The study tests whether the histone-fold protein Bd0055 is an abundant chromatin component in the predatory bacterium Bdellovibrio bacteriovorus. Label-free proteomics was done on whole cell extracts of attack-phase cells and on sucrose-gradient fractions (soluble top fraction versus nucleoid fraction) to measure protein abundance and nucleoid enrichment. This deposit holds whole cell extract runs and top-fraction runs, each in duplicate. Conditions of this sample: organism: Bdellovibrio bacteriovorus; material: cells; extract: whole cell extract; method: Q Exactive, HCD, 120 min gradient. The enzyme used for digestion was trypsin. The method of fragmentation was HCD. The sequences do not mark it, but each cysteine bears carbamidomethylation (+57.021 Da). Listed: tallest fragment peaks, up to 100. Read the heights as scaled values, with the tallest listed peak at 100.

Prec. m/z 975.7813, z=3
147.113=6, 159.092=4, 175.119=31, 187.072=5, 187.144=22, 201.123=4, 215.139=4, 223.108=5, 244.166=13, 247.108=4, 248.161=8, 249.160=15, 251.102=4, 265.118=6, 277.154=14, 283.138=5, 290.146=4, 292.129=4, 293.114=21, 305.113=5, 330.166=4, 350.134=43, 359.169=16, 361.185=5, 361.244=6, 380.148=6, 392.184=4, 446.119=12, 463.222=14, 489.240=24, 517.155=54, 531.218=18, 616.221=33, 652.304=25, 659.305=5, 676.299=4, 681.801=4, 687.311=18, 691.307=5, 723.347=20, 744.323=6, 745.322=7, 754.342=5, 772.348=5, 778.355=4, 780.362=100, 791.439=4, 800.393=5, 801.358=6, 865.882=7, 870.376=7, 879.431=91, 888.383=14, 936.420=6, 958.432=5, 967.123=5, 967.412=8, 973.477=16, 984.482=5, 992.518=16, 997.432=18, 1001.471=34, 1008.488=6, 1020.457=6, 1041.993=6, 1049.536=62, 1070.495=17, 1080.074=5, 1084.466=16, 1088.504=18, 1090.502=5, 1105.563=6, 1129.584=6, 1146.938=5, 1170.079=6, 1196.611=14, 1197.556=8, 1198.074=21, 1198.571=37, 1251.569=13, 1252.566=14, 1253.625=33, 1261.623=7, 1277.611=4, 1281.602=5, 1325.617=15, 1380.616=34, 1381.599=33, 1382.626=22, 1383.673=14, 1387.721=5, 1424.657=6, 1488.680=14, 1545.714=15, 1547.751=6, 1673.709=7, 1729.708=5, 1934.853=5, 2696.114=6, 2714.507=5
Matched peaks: y1 = 175.12, y2 = 290.15, y3 = 361.19, y5 = 489.24, y6 = 652.30, y7 = 723.35, y8 = 780.36, y9 = 879.43, y10 = 992.52, y11 = 1049.54, y12 = 1196.61, y13 = 1253.63, y15 = 1545.71, y24(2+) = 1198.07, b3 = 359.17, b5 = 531.22, b7 = 687.31, b8 = 744.32, b9 = 801.36, b10 = 888.38, b11 = 1001.47, b12 = 1088.50, b13 = 1251.57, b14 = 1380.62, b15(2+) = 772.35, b17 = 1729.71, b19(2+) = 967.41, b10-H2O = 870.38, b12-H2O = 1070.50, b14-H2O(2+) = 681.80, a11 = 973.48, int EG = 187.07, int SI = 201.12, int SY-CO = 223.11, int SY = 251.10, int YE-CO = 265.12, int GAY = 292.13, int YE = 293.11, int YEG = 350.13, int SYE = 380.15, y24(2+) 13C = 1198.57, b13 13C = 1252.57
Match: RSN[Deamidated]GDGVGGSISYEYEGFGIVGAYGAADR
Estimated confidence: very likely
Calculated mass: 2924.3213 Da | Precursor error: +0.3 ppm | Bond coverage: 23 of 28 | Taxon: Escherichia coli | Observed mass: 2924.322 Da | Residues whose order the peaks leave open: R1-N3, G4-D5, G6-V7, G25-A26